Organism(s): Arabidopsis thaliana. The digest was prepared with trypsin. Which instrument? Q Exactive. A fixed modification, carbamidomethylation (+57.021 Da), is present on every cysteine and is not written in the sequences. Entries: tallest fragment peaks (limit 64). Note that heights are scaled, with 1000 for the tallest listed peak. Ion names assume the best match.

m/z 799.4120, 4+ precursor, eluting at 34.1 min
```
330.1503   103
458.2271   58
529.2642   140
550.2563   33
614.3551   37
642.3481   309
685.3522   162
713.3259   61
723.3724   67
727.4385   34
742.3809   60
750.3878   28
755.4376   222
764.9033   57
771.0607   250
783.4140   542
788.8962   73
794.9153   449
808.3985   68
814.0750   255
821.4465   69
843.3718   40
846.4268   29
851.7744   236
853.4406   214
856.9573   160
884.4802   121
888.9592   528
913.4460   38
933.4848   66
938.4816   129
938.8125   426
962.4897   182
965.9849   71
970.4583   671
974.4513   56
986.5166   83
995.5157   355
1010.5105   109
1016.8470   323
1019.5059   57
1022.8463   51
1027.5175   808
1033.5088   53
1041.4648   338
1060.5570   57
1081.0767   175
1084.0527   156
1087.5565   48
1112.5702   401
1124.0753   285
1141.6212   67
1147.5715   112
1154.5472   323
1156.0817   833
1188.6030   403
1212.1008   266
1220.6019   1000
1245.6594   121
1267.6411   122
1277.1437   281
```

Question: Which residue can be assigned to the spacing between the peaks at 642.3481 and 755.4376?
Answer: They sit 113.0895 apart, and that matches leucine or isoleucine (L/I) (residue mass 113.0841).

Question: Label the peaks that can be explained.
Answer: y15(2+) = 853.4406, y16(2+) = 888.9592, y18(2+) = 1027.5175, y18(3+) = 685.3522, y19(2+) = 1084.0527, y20(2+) = 1112.5702, y21(2+) = 1156.0817, y21(3+) = 771.0607, y22(2+) = 1220.6019, y22(3+) = 814.0750, y23(2+) = 1277.1437, y23(3+) = 851.7744, y28(3+) = 1022.8463, b4 = 458.2271, b5 = 529.2642, b6 = 642.3481, b7 = 755.4376, b8 = 884.4802, b11 = 1141.6212, b26(3+) = 938.8125, b27(3+) = 962.4897, b28(3+) = 1016.8470, y15-64(2+) = 821.4465, y16-64(2+) = 856.9573, y18-64(2+) = 995.5157, y21-17(2+) = 1147.5715, y22-64(2+) = 1188.6030, y22-17(2+) = 1212.1008, b10-18 = 1010.5105, a6 = 614.3551, a7 = 727.4385, parent-64(4+) = 783.4140, parent-18(4+) = 794.9153

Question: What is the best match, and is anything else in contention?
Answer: KAEEALIESGLNYAIVRPGGM[Oxidation]ERPTDAYK, 99%

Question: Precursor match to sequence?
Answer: The expected m/z is 799.4092, making the error +3.5 ppm.

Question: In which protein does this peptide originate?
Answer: Protein TIC 62, chloroplastic (TIC62, Q8H0U5), residues 236 to 264; number of other genes with the same peptide: 4.

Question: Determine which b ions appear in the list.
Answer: b4, b5, b6, b7, b8, b11, b26, b27 and b28.

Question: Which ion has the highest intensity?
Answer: m/z 1220.6019 is identified as y22(2+), representing the last 22 residues (ESGLNYAIVRPGGMERPTDAYK), charge 2+.